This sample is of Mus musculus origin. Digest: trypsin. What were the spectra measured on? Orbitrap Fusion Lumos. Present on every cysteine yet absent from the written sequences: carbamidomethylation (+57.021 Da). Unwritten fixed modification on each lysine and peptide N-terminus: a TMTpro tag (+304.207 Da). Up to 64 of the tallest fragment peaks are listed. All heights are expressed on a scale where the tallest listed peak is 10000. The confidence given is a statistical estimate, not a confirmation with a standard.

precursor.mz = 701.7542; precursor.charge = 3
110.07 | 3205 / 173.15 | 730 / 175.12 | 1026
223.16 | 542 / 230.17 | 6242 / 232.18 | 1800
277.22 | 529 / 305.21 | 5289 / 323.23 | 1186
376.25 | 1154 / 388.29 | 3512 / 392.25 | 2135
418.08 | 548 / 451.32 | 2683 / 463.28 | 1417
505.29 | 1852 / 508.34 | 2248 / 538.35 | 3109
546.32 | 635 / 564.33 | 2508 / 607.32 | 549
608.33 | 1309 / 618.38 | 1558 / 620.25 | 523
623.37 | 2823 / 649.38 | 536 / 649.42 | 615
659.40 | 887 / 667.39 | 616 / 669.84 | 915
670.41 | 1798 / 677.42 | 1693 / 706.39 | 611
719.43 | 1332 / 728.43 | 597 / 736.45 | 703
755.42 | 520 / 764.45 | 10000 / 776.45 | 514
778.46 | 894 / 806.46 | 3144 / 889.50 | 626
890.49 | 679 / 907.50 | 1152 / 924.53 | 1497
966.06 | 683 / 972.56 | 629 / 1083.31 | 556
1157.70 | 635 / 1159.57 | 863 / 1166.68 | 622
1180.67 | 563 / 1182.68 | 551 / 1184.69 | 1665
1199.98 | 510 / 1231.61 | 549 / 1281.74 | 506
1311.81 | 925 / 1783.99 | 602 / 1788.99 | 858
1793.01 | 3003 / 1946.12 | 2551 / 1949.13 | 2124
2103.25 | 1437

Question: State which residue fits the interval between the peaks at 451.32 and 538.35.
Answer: Peak-to-peak difference 87.03; matches serine (S), residue mass 87.03.

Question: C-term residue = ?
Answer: Lysine [K].

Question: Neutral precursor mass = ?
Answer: 2102.241 Da, obtained as 3 × (m/z − 1.00728).

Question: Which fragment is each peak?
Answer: cleaved tag = 305.21, b1+ = 392.25, y1+ = 451.32, b2+ = 463.28, y2+ = 538.35, b3-H2O+ = 546.32, b3+ = 564.33, y3-H2O+ = 649.38, a4+ = 649.42, b4-H2O+ = 659.40, y3+ = 667.39, b7++ = 670.41, b4+ = 677.42, y4+ = 764.45, a5+ = 778.46, b5+ = 806.46, b6-H2O+ = 889.50, b6-H2O+ M+1 = 890.49, b6+ = 907.50, prec+ = 2103.25

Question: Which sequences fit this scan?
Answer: SATLETKPESK
Match confidence: 99%

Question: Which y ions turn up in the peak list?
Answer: y1, y2, y3 and y4.

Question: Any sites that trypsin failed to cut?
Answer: None were missed.